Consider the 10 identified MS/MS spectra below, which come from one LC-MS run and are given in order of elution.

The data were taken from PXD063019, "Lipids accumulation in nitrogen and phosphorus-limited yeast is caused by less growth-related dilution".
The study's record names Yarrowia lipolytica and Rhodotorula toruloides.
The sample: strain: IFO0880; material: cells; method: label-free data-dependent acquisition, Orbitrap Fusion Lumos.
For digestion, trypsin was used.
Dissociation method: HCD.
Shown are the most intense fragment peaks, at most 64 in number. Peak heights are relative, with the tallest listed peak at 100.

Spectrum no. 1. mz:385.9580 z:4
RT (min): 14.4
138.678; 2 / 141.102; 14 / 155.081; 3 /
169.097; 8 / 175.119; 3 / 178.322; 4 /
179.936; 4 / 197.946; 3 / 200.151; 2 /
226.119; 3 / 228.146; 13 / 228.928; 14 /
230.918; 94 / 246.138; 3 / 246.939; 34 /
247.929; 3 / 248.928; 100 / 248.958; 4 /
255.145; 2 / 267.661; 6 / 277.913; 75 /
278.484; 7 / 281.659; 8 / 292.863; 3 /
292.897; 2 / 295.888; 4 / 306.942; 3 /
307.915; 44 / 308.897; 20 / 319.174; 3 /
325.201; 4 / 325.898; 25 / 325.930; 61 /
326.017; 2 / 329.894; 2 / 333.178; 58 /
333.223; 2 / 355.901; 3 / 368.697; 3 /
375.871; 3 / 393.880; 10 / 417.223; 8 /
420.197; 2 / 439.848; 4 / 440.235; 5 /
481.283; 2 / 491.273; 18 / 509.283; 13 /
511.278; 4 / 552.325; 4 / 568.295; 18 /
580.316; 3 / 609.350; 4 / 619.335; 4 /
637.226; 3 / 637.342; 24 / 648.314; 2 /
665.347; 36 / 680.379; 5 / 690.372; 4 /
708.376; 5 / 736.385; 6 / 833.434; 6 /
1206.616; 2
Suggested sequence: RAPPSAGAPAPGAGHAR (prob. 99%)
Calculated monoisotopic mass: 1539.8019 Da
Error: +0.7 ppm
Organism: Rhodotorula toruloides
Observed mass: 1539.803 Da
Fragment annotation: y_1 = 175.119; a_2 = 200.151; internal GAP = 226.119; b_2 = 228.146; y_8+++ = 246.138; b_5++ = 255.145; y_9+++ = 278.484; b_6-H2O++ = 281.659; b_7++ = 319.174; b_3 = 325.201; y_7++ = 333.178; y_8++ = 368.697; y_9++ = 417.223; internal PGAGH = 420.197; y_4 = 440.235; b_5-H2O = 491.273; b_5 = 509.283; y_5 = 511.278; a_6 = 552.325; y_6 = 568.295; b_6 = 580.316; a_7 = 609.350; b_7-H2O = 619.335; b_7 = 637.342; y_7-NH3 = 648.314; y_7 = 665.347; b_8-H2O = 690.372; b_8 = 708.376; y_8 = 736.385; y_9 = 833.434

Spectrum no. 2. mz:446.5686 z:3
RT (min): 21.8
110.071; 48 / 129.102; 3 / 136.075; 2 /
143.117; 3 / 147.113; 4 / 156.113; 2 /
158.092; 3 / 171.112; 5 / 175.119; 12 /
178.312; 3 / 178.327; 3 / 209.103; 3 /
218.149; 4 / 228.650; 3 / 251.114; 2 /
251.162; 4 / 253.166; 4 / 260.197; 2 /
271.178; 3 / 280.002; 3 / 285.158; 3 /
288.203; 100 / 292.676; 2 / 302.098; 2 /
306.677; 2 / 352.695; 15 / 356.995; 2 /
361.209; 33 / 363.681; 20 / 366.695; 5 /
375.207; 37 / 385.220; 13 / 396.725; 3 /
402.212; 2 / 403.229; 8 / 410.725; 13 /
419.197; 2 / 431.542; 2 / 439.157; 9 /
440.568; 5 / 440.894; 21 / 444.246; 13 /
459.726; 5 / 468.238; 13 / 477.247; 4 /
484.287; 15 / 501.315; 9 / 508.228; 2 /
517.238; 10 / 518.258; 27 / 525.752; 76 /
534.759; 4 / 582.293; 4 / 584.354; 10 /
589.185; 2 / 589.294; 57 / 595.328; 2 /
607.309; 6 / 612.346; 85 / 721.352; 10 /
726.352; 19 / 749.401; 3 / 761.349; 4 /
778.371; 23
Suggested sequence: LRDVQHADDLR (prob. 99%)
Calculated monoisotopic mass: 1336.6848 Da
Error: -0.6 ppm
Organism: Rhodotorula toruloides
Observed mass: 1336.684 Da
Fragment annotation: Imm-H = 110.071; y_1-NH3 = 158.092; y_1 = 175.119; internal HA = 209.103; b_2-NH3 = 253.166; y_2-NH3 = 271.178; y_2 = 288.203; internal ADD = 302.098; b_5++ = 306.677; y_6++ = 363.681; b_6-NH3++ = 366.695; b_6++ = 375.207; b_3 = 385.220; b_7-NH3++ = 402.212; y_3 = 403.229; b_7++ = 410.725; y_7-NH3++ = 419.197; internal HADD = 439.157; prec-H2O+++ = 440.568; prec-NH3+++ = 440.894; b_8-NH3++ = 459.726; b_8++ = 468.238; y_8++ = 477.247; b_4 = 484.287; b_9-NH3++ = 517.238; y_4 = 518.258; b_9++ = 525.752; y_9++ = 534.759; b_10++ = 582.293; a_5 = 584.354; y_5 = 589.294; b_5 = 612.346; y_6 = 726.352; b_6 = 749.401

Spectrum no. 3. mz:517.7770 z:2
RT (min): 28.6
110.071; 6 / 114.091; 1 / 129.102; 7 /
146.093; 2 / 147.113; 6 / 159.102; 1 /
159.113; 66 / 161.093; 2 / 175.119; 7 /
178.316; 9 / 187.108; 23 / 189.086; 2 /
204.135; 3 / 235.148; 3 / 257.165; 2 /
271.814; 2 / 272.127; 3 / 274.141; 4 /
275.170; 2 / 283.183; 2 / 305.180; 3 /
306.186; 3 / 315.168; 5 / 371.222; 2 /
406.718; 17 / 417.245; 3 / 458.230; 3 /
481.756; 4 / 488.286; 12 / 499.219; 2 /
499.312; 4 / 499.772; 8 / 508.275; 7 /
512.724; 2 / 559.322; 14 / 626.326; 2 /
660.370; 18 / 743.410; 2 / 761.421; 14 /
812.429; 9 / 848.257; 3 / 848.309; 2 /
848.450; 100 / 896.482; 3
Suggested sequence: SVSTTAALER (prob. 99%)
Calculated monoisotopic mass: 1033.5404 Da
Error: -0.9 ppm
Observed mass: 1033.539 Da
Fragment annotation: a_2 = 159.113; internal ST-CO = 161.093; y_1 = 175.119; b_2 = 187.108; internal ST = 189.086; b_3 = 274.141; y_3 = 417.245; b_5-H2O = 458.230; y_4 = 488.286; y_5 = 559.322; y_6 = 660.370; y_7-H2O = 743.410; y_7 = 761.421; y_8 = 848.450

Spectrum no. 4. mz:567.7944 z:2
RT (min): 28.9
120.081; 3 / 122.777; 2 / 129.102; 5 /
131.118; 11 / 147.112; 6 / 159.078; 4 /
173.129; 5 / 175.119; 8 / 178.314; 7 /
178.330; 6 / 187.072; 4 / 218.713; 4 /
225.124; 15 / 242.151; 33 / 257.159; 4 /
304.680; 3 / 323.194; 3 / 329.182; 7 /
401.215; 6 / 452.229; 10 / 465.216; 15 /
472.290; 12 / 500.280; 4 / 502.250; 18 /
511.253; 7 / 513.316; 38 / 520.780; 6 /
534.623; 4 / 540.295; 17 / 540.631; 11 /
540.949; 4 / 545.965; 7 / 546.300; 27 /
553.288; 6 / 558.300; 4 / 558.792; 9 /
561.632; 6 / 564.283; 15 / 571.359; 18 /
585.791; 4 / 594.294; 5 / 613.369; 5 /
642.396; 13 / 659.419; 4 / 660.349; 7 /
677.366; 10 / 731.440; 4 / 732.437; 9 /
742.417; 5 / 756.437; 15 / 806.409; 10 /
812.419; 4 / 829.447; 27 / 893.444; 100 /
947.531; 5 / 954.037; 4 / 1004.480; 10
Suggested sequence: IQSELVNM[Oxidation]GK (prob. 99%)
Calculated monoisotopic mass: 1133.5751 Da
Error: -0.7 ppm
Observed mass: 1133.574 Da
Fragment annotation: y_1-H2O = 129.102; y_1 = 147.112; b_2-NH3 = 225.124; b_2 = 242.151; b_3 = 329.182; y_4-CH4SO = 401.215; y_4 = 465.216; y_9-H2O++ = 502.250; y_9++ = 511.253; prec-H2O++ = 558.792; y_5 = 564.283; y_6-CH4SO = 613.369; y_6 = 677.366; y_7 = 806.409; y_8-CH4SO = 829.447; y_8 = 893.444; y_9-NH3 = 1004.480

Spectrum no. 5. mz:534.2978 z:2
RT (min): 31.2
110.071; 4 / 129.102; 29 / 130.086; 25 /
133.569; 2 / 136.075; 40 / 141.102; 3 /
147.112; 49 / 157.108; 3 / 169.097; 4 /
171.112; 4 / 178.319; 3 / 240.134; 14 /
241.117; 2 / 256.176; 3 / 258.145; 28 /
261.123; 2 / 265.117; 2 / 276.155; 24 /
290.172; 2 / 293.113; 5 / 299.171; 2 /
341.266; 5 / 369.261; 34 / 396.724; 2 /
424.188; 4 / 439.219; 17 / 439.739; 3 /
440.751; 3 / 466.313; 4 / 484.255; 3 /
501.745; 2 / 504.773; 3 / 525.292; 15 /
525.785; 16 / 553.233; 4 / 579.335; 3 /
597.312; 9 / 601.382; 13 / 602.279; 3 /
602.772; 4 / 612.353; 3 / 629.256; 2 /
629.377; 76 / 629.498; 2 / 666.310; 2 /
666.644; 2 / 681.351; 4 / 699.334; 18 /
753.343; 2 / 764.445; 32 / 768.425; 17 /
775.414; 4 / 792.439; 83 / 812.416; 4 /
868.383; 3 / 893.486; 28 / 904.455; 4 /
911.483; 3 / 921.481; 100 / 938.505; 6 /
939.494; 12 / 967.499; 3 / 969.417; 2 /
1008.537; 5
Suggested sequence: RVLPYYEK (prob. 99%)
Calculated monoisotopic mass: 1066.5811 Da
Error: -0.1 ppm
Observed mass: 1066.581 Da
Fragment annotation: y_1-H2O = 129.102; y_1-NH3 = 130.086; Imm-Y = 136.075; y_1 = 147.112; b_2 = 256.176; y_2-H2O = 258.145; internal PY = 261.123; internal YE-CO = 265.117; y_2 = 276.155; internal YE = 293.113; a_3 = 341.266; b_3 = 369.261; b_6++ = 396.724; internal PYY = 424.188; y_3 = 439.219; b_4 = 466.313; prec-H2O++ = 525.292; prec-NH3++ = 525.785; internal PYYE = 553.233; a_5 = 601.382; y_4 = 602.279; b_5-NH3 = 612.353; b_5 = 629.377; y_5 = 699.334; a_6 = 764.445; b_6-NH3 = 775.414; b_6 = 792.439; y_6 = 812.416; a_7 = 893.486; b_7-NH3 = 904.455; y_7 = 911.483; b_7 = 921.481

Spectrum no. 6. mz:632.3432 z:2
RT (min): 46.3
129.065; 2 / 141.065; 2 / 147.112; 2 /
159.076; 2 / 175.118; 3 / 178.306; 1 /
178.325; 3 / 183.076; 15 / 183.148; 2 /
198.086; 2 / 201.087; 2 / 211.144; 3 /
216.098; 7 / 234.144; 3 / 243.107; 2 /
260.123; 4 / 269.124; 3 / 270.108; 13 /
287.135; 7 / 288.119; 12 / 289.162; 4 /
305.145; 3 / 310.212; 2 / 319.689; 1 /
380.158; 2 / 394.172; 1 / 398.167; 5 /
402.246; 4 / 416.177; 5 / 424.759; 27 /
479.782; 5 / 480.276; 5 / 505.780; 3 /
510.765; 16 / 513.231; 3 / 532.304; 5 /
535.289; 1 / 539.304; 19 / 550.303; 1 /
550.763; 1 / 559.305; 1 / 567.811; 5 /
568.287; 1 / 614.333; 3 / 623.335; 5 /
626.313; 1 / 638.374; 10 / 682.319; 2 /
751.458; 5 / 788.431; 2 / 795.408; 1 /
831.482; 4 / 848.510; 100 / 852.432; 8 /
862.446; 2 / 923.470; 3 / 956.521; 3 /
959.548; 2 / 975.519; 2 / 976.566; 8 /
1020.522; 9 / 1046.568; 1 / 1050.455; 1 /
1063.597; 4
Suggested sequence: [Acetyl]-SASQPLVHLNR (prob. 99%)
Calculated monoisotopic mass: 1262.6731 Da
Error: -1.0 ppm
Observed mass: 1262.672 Da
Fragment annotation: internal AS-H2O = 141.065; internal AS = 159.076; y_1 = 175.118; b_2-H2O = 183.076; internal PL-CO = 183.148; internal SQ-H2O = 198.086; b_2 = 201.087; internal PL = 211.144; internal SQ = 216.098; a_3 = 260.123; internal ASQ-H2O = 269.124; b_3-H2O = 270.108; internal ASQ = 287.135; b_3 = 288.119; y_2 = 289.162; internal PLV = 310.212; y_5++ = 319.689; b_4-H2O = 398.167; y_3 = 402.246; b_4 = 416.177; y_7++ = 424.759; y_8-NH3++ = 480.276; b_5 = 513.231; y_9++ = 532.304; y_4 = 539.304; y_10-NH3++ = 559.305; prec-H2O++ = 623.335; b_6 = 626.313; y_5 = 638.374; y_6 = 751.458; y_7-NH3 = 831.482; y_7 = 848.510; b_8 = 862.446; y_8-NH3 = 959.548; b_9 = 975.519; y_8 = 976.566; y_9-NH3 = 1046.568; y_9 = 1063.597

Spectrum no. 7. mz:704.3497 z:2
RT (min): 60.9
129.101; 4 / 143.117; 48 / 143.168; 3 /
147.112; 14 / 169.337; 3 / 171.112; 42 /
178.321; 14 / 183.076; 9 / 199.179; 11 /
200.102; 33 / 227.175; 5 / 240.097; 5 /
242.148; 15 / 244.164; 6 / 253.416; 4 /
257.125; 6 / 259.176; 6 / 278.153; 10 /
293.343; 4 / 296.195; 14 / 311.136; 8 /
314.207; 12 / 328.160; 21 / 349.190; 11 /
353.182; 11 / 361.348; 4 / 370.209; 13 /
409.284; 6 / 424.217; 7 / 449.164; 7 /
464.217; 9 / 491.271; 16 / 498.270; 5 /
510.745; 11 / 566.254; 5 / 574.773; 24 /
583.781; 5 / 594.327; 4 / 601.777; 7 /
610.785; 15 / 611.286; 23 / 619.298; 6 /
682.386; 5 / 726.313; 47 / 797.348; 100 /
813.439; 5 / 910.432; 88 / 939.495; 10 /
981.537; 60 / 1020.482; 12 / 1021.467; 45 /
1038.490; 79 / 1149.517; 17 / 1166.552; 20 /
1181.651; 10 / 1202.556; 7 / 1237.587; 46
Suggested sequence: AVAQQLADFDAMK (prob. 99%)
Calculated monoisotopic mass: 1406.6864 Da
Error: -1.1 ppm
Observed mass: 1406.685 Da
Fragment annotation: y_1-H2O = 129.101; a_2 = 143.117; y_1 = 147.112; b_2 = 171.112; internal AQ = 200.102; b_3 = 242.148; internal QQ = 257.125; y_2 = 278.153; internal AQQ = 328.160; y_3 = 349.190; b_4-NH3 = 353.182; b_4 = 370.209; internal ADFD = 449.164; y_4 = 464.217; b_5 = 498.270; y_9-H2O++ = 510.745; y_10-H2O++ = 574.773; y_10++ = 583.781; b_6-NH3 = 594.327; y_11-NH3++ = 610.785; y_5 = 611.286; y_11++ = 619.298; b_7 = 682.386; y_6 = 726.313; y_7 = 797.348; y_8 = 910.432; y_9-H2O = 1020.482; y_9-NH3 = 1021.467; y_9 = 1038.490; y_10-NH3 = 1149.517; y_10 = 1166.552; y_11 = 1237.587

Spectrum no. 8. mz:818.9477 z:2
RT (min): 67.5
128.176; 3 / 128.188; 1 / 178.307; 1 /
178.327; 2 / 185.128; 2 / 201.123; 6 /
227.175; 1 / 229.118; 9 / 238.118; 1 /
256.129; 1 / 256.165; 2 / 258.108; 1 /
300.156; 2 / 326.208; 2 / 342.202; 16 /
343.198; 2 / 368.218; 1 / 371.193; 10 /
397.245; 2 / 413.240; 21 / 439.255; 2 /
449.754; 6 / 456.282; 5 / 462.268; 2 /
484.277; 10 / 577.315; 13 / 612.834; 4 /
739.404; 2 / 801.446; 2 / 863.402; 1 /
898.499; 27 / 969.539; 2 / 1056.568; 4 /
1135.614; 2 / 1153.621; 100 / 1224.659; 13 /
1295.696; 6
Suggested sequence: DILAAPSAPPIETVSR (prob. 99%)
Calculated monoisotopic mass: 1635.8832 Da
Error: -1.4 ppm
Observed mass: 1635.881 Da
Fragment annotation: internal LA = 185.128; a_2 = 201.123; internal IL = 227.175; b_2 = 229.118; internal APS-H2O = 238.118; internal APS = 256.129; internal LAA = 256.165; b_3 = 342.202; b_4 = 413.240; y_8++ = 449.754; a_5 = 456.282; y_4 = 462.268; b_5 = 484.277; y_11++ = 577.315; y_12++ = 612.834; b_8 = 739.404; y_7 = 801.446; y_8 = 898.499; y_9 = 969.539; y_10 = 1056.568; y_11-H2O = 1135.614; y_11 = 1153.621; y_12 = 1224.659; y_13 = 1295.696

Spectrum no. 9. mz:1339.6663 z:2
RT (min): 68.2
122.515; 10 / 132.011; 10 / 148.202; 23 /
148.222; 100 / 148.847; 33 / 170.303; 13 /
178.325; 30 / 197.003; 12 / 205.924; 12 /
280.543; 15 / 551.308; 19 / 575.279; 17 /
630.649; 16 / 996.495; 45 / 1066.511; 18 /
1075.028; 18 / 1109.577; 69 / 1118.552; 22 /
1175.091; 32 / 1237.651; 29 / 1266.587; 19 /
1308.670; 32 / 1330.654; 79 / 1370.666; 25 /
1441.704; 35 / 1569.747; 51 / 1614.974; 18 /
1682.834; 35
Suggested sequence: MVVLSHNTNIGAATSSVMNAEYAVAK (prob. 90%)
Calculated monoisotopic mass: 2677.3204 Da
Error: -0.9 ppm
Organism: Rhodotorula toruloides
Observed mass: 2677.318 Da
Fragment annotation: y_5 = 551.308; b_9 = 996.495; y_21-NH3++ = 1066.511; y_21++ = 1075.028; b_10 = 1109.577; y_22++ = 1118.552; y_23++ = 1175.091; b_12 = 1237.651; b_13 = 1308.670; prec-H2O++ = 1330.654; y_13 = 1370.666; y_14 = 1441.704; y_16 = 1569.747; b_17 = 1682.834

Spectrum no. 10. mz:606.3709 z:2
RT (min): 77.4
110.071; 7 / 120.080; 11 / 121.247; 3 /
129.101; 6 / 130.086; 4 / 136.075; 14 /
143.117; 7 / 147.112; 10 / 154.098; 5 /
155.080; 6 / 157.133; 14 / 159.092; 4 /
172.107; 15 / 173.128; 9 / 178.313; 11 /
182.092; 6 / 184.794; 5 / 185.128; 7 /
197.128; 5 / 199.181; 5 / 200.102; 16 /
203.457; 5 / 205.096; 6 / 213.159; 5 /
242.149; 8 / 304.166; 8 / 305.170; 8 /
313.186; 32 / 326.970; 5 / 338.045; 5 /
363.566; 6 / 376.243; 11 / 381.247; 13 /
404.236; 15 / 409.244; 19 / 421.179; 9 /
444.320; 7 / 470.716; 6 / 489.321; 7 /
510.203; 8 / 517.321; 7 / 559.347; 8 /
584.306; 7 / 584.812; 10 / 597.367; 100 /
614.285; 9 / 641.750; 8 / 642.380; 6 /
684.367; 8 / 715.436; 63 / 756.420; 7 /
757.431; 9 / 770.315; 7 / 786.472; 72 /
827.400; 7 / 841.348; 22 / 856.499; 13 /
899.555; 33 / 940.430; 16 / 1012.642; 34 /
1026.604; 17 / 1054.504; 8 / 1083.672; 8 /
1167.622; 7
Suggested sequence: QALLAGVDILAK (prob. 99%)
Calculated monoisotopic mass: 1210.7285 Da
Error: -1.1 ppm
Observed mass: 1210.727 Da
Fragment annotation: y_1-H2O = 129.101; y_1-NH3 = 130.086; y_1 = 147.112; internal AL-CO = 157.133; a_2 = 172.107; b_2-H2O = 182.092; internal AL = 185.128; b_2 = 200.102; internal LAG = 242.149; b_3 = 313.186; b_4-NH3 = 409.244; y_4 = 444.320; y_5 = 559.347; prec-H2O++ = 597.367; y_7 = 715.436; y_8 = 786.472; y_9 = 899.555; y_10 = 1012.642; y_11 = 1083.672